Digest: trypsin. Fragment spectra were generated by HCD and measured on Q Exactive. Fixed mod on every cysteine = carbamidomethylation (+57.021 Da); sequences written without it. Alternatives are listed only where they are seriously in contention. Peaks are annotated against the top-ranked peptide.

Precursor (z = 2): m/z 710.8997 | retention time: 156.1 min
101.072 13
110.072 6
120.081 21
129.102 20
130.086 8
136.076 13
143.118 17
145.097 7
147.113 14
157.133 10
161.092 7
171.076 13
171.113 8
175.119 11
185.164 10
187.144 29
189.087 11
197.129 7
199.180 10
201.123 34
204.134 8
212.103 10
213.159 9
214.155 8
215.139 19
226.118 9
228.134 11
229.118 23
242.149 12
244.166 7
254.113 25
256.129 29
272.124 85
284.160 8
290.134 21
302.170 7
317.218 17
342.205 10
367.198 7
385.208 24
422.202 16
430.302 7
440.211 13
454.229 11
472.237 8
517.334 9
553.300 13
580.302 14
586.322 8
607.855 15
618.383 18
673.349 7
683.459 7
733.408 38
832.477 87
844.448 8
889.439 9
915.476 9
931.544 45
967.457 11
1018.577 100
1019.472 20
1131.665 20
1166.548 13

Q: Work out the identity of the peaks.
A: 129.10 [y1-18], 130.09 [y1-17], 143.12 [int. IG-28], 147.11 [y1], 161.09 [a2], 171.08 [b2-18], 171.11 [int. IG], 187.14 [int. TL-28], 189.09 [b2], 197.13 [int. TL-18], 201.12 [int. LS], 215.14 [int. TL], 272.12 [b3-18], 284.16 [int. TLS-18], 290.13 [b3], 302.17 [int. TLS], 317.22 [y3], 385.21 [b4-18], 430.30 [y4], 472.24 [b5-18], 517.33 [y5], 607.86 [y12-18^2], 618.38 [y6], 733.41 [y7], 832.48 [y8], 931.54 [y9], 1018.58 [y10], 1131.67 [y11]

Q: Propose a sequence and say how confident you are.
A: STTLSVVDTSIGIK (99%)